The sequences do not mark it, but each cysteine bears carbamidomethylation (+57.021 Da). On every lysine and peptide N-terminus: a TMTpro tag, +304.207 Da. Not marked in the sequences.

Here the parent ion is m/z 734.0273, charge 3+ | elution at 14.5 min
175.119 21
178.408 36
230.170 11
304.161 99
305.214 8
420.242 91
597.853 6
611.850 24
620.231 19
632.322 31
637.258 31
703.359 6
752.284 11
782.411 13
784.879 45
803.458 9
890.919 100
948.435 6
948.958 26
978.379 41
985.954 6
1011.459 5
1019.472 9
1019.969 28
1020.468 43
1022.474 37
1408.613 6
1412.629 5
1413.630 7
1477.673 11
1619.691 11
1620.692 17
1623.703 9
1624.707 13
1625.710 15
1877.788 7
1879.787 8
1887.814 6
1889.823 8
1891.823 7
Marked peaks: 175.119 -> y1, 304.161 -> y2, 637.258 -> y4, 752.284 -> y5, 978.379 -> y7, 784.879 -> y10^2+, 890.919 -> y12^2+, 420.242 -> b1, 632.322 -> b3, 703.359 -> b4, 611.850 -> b6^2+, 782.411 -> b9^2+, 948.958 -> b11^2+, 620.231 -> y4-NH3, 803.458 -> PDASK internal, 305.214 -> whole tag
Interpretation: DPDASKPEDW[+31.9898]DER
Probability: 90%
Modified residues: dioxidation on W10 | Mass error: +1.1 ppm | Bond coverage: 8 of 12 | Species: Homo sapiens

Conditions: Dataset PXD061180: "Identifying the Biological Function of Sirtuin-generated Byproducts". The biological source of the sample is Homo sapiens. Sample conditions: strain: HCT116; material: cell lysate; extract: soluble fraction after 48-58 °C heat gradient; multiplexed treatments: water control, O-acetyl-ADP-ribose, ADP-ribose, nicotinamide, NAD, AMP (1 mM each). Protease for the digest: trypsin. The measurements used Orbitrap Fusion Lumos as the mass spectrometer and HCD for fragmentation.